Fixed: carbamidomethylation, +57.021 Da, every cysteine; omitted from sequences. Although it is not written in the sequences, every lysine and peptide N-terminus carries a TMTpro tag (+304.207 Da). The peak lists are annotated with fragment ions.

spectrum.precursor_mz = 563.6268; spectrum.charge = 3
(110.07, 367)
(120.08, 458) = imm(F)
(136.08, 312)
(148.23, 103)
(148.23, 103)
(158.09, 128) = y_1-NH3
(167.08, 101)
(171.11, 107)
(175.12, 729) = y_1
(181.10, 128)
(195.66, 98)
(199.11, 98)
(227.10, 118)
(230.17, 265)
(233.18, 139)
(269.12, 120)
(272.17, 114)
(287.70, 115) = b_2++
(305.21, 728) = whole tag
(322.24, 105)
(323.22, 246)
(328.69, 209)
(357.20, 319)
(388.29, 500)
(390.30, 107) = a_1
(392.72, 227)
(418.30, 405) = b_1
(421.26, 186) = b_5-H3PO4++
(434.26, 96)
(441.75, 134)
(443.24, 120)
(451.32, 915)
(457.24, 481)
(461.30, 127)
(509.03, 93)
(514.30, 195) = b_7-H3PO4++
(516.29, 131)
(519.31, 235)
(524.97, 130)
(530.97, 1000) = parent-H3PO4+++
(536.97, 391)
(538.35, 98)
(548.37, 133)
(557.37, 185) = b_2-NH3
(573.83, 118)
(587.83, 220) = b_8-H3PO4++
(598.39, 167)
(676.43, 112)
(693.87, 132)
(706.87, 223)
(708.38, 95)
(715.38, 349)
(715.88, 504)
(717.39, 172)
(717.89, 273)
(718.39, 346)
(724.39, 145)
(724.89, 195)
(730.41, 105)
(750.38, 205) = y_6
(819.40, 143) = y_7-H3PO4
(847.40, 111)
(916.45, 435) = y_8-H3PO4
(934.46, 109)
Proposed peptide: IRTPS[Phospho]GEFLER
ID confidence: favoured
Alternative assignments: IRT[Phospho]PSGEFLER [outside chance]
Positional isomers that this scan does not fully resolve.
Protein: FAS-associated factor 1 (FAF1, Q9UNN5)
Measured neutral mass: 1687.859 Da

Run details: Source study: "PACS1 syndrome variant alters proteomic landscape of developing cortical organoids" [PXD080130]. The sample derives from Homo sapiens. Conditions of this sample: material: cortical organoids. Cleaved with trypsin. MS instrument: Orbitrap Fusion Lumos | fragmentation: HCD.